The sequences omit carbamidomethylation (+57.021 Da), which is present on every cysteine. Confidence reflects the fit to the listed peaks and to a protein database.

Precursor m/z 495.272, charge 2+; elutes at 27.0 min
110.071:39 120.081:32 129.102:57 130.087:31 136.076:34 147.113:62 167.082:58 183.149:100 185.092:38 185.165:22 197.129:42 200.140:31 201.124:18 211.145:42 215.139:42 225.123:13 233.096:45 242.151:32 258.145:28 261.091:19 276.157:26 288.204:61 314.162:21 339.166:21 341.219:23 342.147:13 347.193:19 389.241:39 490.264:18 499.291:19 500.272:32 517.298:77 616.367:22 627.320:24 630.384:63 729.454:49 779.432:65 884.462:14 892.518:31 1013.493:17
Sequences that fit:
#1 EMVIQLEK (secure, 99%)
Molecular formula: C43H76N10O14S | Matched intensity: 40% | Backbone bonds with an ion: 6 of 7 | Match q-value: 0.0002 | Neutral mass: 988.529 Da | Order not shown by the fragments: E1-M2
Interpreted peaks: 147.113 [y1]; 276.157 [y2]; 389.241 [y3]; 517.298 [y4]; 630.384 [y5]; 729.454 [y6]; 261.091 [b2]; 129.102 [y1-H2O]; 130.087 [y1-NH3]; 258.145 [y2-H2O]; 499.291 [y4-H2O]; 500.272 [y4-NH3]; 342.147 [b3-H2O]; 233.096 [a2]; 341.219 [internal VIQ]

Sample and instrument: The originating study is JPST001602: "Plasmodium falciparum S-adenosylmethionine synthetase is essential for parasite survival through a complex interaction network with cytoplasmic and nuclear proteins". Conditions of this sample: organism: Plasmodium falciparum; strain: NF54; extract: streptavidin pull-down of biotinylated proteins; method: nanoLC-MS/MS Orbitrap Exploris 480 DDA positive mode. Digest: trypsin. Fragmented by HCD.